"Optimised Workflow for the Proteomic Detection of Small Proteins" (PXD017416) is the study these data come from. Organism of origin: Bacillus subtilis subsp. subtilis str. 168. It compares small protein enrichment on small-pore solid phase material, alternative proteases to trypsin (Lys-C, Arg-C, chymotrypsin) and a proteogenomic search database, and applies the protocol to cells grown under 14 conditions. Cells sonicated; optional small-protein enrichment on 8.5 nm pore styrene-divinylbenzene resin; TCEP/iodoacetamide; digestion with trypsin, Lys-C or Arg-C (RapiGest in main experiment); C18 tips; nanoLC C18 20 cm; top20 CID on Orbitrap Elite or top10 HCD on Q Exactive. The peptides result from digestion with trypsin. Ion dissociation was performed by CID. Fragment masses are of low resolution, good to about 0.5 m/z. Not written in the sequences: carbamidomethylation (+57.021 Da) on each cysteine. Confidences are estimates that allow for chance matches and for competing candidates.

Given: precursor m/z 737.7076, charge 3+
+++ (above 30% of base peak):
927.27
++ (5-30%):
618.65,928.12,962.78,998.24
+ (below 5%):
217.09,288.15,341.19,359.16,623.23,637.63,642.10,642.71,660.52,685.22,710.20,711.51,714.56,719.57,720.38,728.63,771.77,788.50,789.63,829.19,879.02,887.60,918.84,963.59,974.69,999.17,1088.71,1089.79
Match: TDAAPVNDSEEIRVPIVEEK 90%
Mods: none
Precursor error: -2.6 ppm
Matched intensity: 75%
Bond coverage: 4 of 19
Source protein: Stress response protein YsnF (ysnF, P94560)
Taxon: Bacillus subtilis
Order not shown by the fragments: T1-D2, P5-V6, N7-K20
Assignments: 288.15 b3, 359.16 b4, 618.65 y16³⁺, 642.10 y17³⁺, 829.19 y14²⁺, 927.27 y16²⁺, 962.78 y17²⁺, 998.24 y18²⁺